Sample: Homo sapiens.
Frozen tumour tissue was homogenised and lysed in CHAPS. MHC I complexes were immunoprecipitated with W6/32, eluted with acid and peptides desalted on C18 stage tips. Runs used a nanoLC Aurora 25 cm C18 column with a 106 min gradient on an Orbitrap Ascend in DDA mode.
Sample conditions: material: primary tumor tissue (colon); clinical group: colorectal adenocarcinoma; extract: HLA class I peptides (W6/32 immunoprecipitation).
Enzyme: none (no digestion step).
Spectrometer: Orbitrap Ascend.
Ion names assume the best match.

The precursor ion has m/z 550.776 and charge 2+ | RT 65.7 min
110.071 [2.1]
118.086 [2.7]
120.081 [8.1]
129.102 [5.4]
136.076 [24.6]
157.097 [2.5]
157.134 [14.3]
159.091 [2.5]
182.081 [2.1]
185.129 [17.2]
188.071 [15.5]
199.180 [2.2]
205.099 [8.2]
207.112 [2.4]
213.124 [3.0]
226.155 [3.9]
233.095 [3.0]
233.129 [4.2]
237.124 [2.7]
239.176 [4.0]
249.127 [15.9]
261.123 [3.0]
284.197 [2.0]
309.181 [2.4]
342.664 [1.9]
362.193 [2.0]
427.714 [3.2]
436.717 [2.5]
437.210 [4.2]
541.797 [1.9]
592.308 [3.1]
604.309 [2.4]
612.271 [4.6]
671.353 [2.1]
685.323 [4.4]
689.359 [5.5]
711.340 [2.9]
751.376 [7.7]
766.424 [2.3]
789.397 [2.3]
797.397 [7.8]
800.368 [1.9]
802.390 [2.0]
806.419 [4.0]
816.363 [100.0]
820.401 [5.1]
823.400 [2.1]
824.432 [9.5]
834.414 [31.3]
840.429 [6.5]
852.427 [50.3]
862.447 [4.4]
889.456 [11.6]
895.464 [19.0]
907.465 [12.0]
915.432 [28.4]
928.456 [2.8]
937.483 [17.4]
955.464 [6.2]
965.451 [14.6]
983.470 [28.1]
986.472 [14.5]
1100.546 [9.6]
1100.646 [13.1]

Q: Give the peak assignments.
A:
m/z 118.086: y(1) +V
m/z 249.127: y(2) +M
m/z 840.429: y(7)
m/z 937.483: y(8) +P
m/z 261.123: b(2) +YP
m/z 604.309: b(5) +KQS
m/z 751.376: b(6) +F
m/z 852.427: b(7) +T
m/z 983.470: b(8) +M
m/z 823.400: y(7)-NH3
m/z 834.414: b(7)-H2O
m/z 965.451: b(8)-H2O
m/z 233.129: a(2)
m/z 824.432: a(7)
m/z 1100.546: precursor
m/z 689.359: PKQSFT internal
m/z 120.081: imm F
m/z 136.076: imm Y

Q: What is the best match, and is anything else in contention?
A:
  YPKQSFTMV [99%]
Further peaks fit a co-eluting peptide: IAVPRNDEW, charge 2, m/z 550.28; its peaks: b(2) 185.129, y(1) 205.099, b(3) 284.197, b(7) 766.424, y(6) 816.363, b(8) 895.464, y(7) 915.432, y(8) 986.472